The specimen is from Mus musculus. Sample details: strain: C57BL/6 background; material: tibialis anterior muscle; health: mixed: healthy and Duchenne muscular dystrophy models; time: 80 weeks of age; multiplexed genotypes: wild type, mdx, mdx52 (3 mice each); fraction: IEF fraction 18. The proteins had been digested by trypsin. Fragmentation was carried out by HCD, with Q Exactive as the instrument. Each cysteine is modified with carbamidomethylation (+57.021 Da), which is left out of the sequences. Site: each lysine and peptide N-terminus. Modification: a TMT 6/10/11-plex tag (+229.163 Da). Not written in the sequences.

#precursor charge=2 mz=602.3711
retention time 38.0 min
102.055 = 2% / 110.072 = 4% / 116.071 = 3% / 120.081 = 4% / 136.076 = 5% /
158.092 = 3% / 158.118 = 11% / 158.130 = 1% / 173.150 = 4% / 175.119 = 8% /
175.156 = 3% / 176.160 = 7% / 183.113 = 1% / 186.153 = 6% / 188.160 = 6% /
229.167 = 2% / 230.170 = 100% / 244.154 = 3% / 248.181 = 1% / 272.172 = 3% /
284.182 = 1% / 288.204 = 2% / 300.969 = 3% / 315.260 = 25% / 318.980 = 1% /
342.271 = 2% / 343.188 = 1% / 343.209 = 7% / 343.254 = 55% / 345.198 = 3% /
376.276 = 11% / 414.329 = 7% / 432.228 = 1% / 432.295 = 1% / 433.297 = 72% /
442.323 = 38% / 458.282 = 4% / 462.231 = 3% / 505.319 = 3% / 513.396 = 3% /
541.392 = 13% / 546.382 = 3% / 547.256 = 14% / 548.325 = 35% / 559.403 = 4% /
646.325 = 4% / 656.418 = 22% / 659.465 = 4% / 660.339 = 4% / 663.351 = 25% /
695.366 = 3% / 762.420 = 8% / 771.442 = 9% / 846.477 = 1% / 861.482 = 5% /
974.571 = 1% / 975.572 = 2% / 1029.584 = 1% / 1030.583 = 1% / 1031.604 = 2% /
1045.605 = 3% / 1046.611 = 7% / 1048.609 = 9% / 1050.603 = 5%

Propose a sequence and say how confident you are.
LVVN[Deamidated]DGK - 99%

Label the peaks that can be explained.
y1 376.276
y2 433.297
y3 548.325
y4 663.351
y5 762.420
y6 861.482
b1 343.254
b2 442.323
b3 541.392
b4 656.418
b5 771.442
y4-NH3 646.325
a1 315.260
a2 414.329
a3 513.396
whole tag 230.170

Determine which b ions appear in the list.
b1, b2, b3, b4 and b5.

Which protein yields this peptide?
Adenosine 5'-monophosphoramidase HINT2 (Hint2, Q9D0S9), residues 133 to 139.